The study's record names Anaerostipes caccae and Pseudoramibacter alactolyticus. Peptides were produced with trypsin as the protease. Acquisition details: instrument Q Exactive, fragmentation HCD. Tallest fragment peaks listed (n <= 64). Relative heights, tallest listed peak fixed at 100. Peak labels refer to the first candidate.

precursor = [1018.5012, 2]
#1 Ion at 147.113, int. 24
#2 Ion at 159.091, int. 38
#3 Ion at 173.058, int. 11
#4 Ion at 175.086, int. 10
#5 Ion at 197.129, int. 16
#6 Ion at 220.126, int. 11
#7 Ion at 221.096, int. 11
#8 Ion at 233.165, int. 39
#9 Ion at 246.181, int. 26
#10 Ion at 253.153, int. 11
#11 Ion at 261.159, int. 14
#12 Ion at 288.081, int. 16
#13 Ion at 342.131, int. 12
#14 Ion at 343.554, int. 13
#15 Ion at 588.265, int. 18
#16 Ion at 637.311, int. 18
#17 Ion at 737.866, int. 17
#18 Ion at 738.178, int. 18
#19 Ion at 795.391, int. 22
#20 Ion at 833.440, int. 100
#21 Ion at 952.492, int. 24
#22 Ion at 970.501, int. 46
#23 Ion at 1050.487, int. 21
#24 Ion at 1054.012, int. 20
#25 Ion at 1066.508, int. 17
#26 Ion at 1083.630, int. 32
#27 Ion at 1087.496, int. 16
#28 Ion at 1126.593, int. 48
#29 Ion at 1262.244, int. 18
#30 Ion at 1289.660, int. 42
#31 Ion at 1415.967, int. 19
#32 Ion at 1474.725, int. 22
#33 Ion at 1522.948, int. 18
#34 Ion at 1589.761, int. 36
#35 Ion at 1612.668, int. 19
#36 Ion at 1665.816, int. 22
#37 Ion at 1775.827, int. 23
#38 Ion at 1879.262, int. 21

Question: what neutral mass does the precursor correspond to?
Take the m/z, subtract 1.00728, multiply what remains by 2, and you get 2034.988 Da.

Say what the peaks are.
147.113 is y1 +K, 246.181 is y2 +V, 637.311 is y5 +FED, 833.440 is y7 +PV, 970.501 is y8 +H, 1126.593 is y10 +GV, 1289.660 is y11 +Y, 1474.725 is y13 +NA, 737.866 is y13 2+, 1589.761 is y14 +D, 795.391 is y14 2+, 1775.827 is y15 +W, 261.159 is b2 +IF, 1066.508 is b9, 952.492 is y8-H2O, 233.165 is a2, 197.129 is int. PV, 588.265 is int. PVFED, 159.091 is imm W

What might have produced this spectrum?
IFWDNAYGVHPVFEDVK (prob. 99%)

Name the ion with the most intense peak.
Identity of m/z 833.440: y7 - the last 7 residues (PVFEDVK), charge 1+.